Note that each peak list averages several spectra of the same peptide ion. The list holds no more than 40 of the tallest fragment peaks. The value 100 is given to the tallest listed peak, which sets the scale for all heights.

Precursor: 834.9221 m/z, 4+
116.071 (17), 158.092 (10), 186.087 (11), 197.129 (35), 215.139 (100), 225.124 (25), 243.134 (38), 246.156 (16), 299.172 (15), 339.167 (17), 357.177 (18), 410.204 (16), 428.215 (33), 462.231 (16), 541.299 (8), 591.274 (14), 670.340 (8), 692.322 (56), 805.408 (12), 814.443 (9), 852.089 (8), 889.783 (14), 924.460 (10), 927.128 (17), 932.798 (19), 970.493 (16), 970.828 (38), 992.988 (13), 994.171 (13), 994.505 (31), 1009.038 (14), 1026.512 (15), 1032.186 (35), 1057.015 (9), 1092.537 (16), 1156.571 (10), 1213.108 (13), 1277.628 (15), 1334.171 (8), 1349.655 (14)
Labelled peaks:
246.16,y2
462.23,y4
591.27,y5
692.32,y6
805.41,y7
1349.66,y12
924.46,y16^2+
992.99,y17^2+
1057.02,y18^2+
1092.54,y19^2+
1156.57,y20^2+
1213.11,y21^2+
1277.63,y22^2+
852.09,y22^3+
1334.17,y23^2+
889.78,y23^3+
932.80,y24^3+
970.49,y25^3+
994.17,y26^3+
1032.19,y27^3+
243.13,b2
357.18,b3
428.22,b4
541.30,b5
670.34,b6
994.51,b17^2+
158.09,y1-NH3
225.12,b2-H2O
339.17,b3-H2O
410.20,b4-H2O
116.07,a1
215.14,a2
186.09,internal NA
299.17,internal NAL
970.83,y25^3+ isotope
First choice: (ac)-TVNALEIELQAQHNLRDSLENTLTESEAR
P(correct): 0.99
Other candidates: none
Modified residues: acetylation on the N-terminus
Molecular formula: C139H230N42O53
Calculated mass: 3335.6593 Da
Explained intensity: 89%
Residues the ladder does not order: T1-V2, N14-D17, S18-T22, S26-E27, A28-R29

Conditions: Biological source: Homo sapiens. Which fragmentation method? HCD.